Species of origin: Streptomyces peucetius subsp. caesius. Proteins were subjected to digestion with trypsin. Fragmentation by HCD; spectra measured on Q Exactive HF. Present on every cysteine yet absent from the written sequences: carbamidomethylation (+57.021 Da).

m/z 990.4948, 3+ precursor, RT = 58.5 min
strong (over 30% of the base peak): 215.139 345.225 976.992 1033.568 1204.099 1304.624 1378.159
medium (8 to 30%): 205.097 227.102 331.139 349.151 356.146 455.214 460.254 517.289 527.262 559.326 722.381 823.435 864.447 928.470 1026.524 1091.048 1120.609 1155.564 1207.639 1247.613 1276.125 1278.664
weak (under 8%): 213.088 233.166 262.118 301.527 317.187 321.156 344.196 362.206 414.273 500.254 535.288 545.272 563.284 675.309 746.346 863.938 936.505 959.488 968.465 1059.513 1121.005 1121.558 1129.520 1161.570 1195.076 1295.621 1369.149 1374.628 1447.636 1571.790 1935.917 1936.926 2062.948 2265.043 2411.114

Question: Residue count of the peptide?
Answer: 27 residues.

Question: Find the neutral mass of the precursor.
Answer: 2968.463 Da, the result of (m/z minus 1.00728) times 3.

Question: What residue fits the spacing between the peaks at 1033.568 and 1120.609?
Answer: Between the peaks lies a gap of 87.041, matching serine (S), for which the residue mass is 87.032.

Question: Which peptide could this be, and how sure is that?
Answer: TLFGGSPEEVPERYEASSPLTYVDAVR
Probability correct: 99%

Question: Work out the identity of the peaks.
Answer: 345.225 (y(3)), 460.254 (y(4)), 559.326 (y(5)), 722.381 (y(6)), 823.435 (y(7)), 936.505 (y(8)), 1033.568 (y(9)), 517.289 (y(9)++), 1120.609 (y(10)), 1207.639 (y(11)), 1278.664 (y(12)), 863.938 (y(15)++), 928.470 (y(16)++), 976.992 (y(17)++), 1026.524 (y(18)++), 1091.048 (y(19)++), 1155.564 (y(20)++), 1204.099 (y(21)++), 1247.613 (y(22)++), 1276.125 (y(23)++), 1304.624 (y(24)++), 1378.159 (y(25)++), 215.139 (b(2)), 362.206 (b(3)), 563.284 (b(6)), 1936.926 (b(18)), 2411.114 (b(22)), 1935.917 (y(17)-NH3), 968.465 (y(17)-NH3++), 1195.076 (y(21)-H2O++), 1295.621 (y(24)-H2O++), 1369.149 (y(25)-H2O++), 344.196 (b(3)-H2O), 545.272 (b(6)-H2O), 535.288 (a(6)), 205.097 (internal FG), 227.102 (internal PE), 262.118 (internal FGG), 349.151 (internal FGGS), 356.146 (internal PEE), 455.214 (internal PEEV), 675.309 (internal PERYE), 746.346 (internal PERYEA), 864.447 (y(15)++ M+1)

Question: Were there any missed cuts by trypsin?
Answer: Total missed: 1 (after R13).

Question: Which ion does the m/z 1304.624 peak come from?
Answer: The ion at m/z 1304.624 is y(24)++, corresponding to the last 24 residues (GGSPEEVPERYEASSPLTYVDAVR), charge 2+.

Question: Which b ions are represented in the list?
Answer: b2, b3, b6, b18 and b22.

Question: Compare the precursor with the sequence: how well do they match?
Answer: The theoretical value, m/z 990.4891, yields a relative error of +5.8 ppm.